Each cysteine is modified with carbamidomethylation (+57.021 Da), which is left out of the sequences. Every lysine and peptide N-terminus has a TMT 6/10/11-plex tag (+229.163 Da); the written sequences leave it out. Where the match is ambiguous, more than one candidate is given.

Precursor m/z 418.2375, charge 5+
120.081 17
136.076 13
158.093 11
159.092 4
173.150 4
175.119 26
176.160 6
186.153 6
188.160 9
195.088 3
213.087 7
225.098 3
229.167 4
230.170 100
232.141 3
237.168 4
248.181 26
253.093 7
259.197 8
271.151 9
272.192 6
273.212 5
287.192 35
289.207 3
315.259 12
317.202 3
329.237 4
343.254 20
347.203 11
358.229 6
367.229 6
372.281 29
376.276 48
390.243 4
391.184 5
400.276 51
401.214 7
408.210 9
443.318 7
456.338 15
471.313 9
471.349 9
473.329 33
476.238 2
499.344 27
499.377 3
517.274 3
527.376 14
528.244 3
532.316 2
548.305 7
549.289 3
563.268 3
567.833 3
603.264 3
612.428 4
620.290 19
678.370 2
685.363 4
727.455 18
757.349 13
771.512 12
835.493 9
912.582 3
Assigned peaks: tag ion (230.170), y2++ (237.168), a1 (259.197), internal GGR (271.151), b1 (287.192), a2 (372.281), y1 (376.276), b2 (400.276), internal HGGR (408.210), a3 (471.349), y2 (473.329), b3 (499.344), b9++ (567.833), b4 (612.428), b5 (727.455)
Best hit: GLVLDHGGRHPDMPK, probability 99%
Mods: only the fixed ones; Molecular formula: C86[13C]8H153N25[15N]2O24S; Theoretical neutral mass: 2086.1512 Da; Bonds covered: 8 of 14; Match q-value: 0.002; Neutral mass: 2086.151 Da; Order not fixed by the main ion series: H6-R9, H10-M13

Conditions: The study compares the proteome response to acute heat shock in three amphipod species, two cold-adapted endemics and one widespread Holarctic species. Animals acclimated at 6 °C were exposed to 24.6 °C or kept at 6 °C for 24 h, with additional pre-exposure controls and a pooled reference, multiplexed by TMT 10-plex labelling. Experimental condition: organism: Eulimnogammarus cyaneus; material: whole body; mixed conditions: heat shock (24.6 °C, 24 h), control 6 °C before and after exposition, pooled reference. Enzyme used for proteolysis: trypsin. Mass spectrometer used: Q Exactive. Fragment peaks have been charge-reduced to 1+ wherever their charge could be determined.